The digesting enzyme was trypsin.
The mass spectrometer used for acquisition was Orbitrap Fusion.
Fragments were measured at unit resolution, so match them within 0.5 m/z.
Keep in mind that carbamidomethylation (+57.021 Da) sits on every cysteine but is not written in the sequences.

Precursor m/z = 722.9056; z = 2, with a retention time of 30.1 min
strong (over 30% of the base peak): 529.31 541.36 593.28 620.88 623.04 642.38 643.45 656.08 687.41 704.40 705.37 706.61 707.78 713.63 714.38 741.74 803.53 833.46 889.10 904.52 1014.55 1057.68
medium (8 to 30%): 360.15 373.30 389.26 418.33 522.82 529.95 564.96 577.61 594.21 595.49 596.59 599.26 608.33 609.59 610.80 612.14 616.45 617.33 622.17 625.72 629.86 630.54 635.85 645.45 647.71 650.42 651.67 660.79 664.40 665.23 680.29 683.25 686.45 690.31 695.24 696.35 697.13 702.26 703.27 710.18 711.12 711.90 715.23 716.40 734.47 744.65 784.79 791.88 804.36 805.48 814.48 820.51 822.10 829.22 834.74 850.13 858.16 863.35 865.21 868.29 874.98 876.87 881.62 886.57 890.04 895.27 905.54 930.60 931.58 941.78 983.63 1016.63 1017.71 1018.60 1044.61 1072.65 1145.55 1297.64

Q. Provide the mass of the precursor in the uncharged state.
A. With 1.00728 as the proton mass, (m/z − 1.00728) × 2 = 1443.797 Da.

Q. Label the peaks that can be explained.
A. 373.30 [y3] | 642.38 [y6] | 904.52 [y8] | 1017.71 [y9] | 1145.55 [y10] | 623.04 [y11^2+] | 704.40 [b6] | 803.53 [b7] | 1072.65 [b10] | 686.45 [b6-18] | 687.41 [b6-17] | 886.57 [b8-18] | 983.63 [b9-18] | 541.36 [y5 or b5] | 713.63 [parent-18^2+] | 804.36 [b7 M+1] | 905.54 [y8 M+1] | 1018.60 [y9 M+1]

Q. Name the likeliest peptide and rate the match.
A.
- SIVQLYVTPAPEK	0.99

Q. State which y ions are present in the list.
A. y3, y6, y8, y9, y10 and y11.

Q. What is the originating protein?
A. Proton-coupled folate transporter (SLC46A1, F6UGY6), residues 250 to 262.